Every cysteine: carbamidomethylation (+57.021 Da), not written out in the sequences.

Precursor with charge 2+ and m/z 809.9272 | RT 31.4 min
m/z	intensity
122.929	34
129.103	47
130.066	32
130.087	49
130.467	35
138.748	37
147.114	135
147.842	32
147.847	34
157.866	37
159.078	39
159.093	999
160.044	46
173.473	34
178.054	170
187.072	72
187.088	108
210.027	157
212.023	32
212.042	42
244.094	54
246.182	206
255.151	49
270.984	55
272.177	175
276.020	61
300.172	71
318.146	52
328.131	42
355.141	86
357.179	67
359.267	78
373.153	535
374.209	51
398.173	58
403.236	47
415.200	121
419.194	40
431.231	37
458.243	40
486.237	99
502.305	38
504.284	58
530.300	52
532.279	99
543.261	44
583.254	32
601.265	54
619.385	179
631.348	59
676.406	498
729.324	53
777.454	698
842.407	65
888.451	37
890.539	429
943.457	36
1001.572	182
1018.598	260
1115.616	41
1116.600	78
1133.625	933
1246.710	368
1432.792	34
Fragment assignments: {"y1": 147.11, "y2": 246.18, "y3": 359.27, "y5": 619.39, "y6": 676.41, "y7": 777.45, "y8": 890.54, "y9": 1018.60, "y10": 1133.63, "y11": 1246.71, "y12": 1432.79, "b2": 187.07, "b3": 373.15, "b4": 486.24, "b5": 601.27, "b6": 729.32, "b7": 842.41, "b8": 943.46, "y1-H2O": 129.10, "y1-NH3": 130.09, "y9-NH3": 1001.57, "y10-H2O": 1115.62, "y10-NH3": 1116.60, "b3-H2O": 355.14, "b5-H2O": 583.25, "a2": 159.08, "a4": 458.24, "int(DQ)": 244.09, "int(WL-CO)": 272.18, "int(WL)": 300.17, "int(GPY)": 318.15, "int(LDQ)": 357.18, "int(PYI)": 374.21, "int(WLD)": 415.20, "int(TGPY)": 419.19, "int(GPYI)": 431.23, "int(WLDQ)": 543.26, "imm(W)": 159.09}
Likeliest peptide: GEWLDQLTGPYIVK (0.99)
Molecular formula: C76H115N17O22
Monoisotopic mass: 1617.8403 Da
Cleavages seen: 11 of 13
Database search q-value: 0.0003
Neutral mass: 1617.840 Da

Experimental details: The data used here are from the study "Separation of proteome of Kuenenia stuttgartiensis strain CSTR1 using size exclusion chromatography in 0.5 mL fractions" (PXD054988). Material from Candidatus Kuenenia stuttgartensis was analysed. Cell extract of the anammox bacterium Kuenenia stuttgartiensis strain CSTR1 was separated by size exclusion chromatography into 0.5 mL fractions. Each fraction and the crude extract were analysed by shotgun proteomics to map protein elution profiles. Sample conditions: run type: fraction series; strain: CSTR1; material: cell extract; extract: size exclusion fraction F4 (0.5 mL); fraction: F4. The sample was digested using trypsin. Fragmentation by HCD; spectra measured on Orbitrap Fusion.